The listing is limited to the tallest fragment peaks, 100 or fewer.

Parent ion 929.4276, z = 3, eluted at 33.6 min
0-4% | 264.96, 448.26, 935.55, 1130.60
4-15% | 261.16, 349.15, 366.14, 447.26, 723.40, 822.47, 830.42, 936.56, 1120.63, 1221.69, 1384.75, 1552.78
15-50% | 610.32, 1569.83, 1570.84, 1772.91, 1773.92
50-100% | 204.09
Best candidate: AN[Glycan:HexNAc2Hex5]YTGQIVLYSVNK
Estimated confidence: 90%
Mods: an N-glycan of composition HexNAc2Hex5 on N2; Calculated mass: 2785.2427 Da; Share of listed intensity explained: 92%; Species: Mus musculus; Neutral mass: 2785.261 Da; Order not fixed by the main ion series: A1-N2, G5-Q6, S11-V12, N13-K14
Assigned peaks: 204.09 = HexNAc oxonium | 261.16 = y2 | 349.15 = b3 | 366.14 = HexHexNAc oxonium | 447.26 = y4 | 610.32 = y5 | 723.40 = y6 | 822.47 = y7 | 935.55 = y8 | 1120.63 = y10 | 1221.69 = y11 | 1384.75 = y12 | 1569.83 = Y0 | 1570.84 = Y0 isotope | 1772.91 = Y1 | 1773.92 = Y1 isotope

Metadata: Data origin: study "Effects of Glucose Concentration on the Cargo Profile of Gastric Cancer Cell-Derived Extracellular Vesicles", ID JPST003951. In terms of species, the sample is from Mus musculus. The study asks how glucose availability shapes the cargo of extracellular vesicles released by gastric cancer cells. GAN-KP mouse gastric cancer cells were cultured in normal glucose, high glucose or long-term high glucose (a model of chronic diabetes), and EVs from the conditioned media were profiled by proteomics and transcriptomics. The sample: strain: GAN-KP gastric cancer cells; material: extracellular vesicles from conditioned medium. The enzyme used for digestion was trypsin. Acquisition instrument: Q Exactive.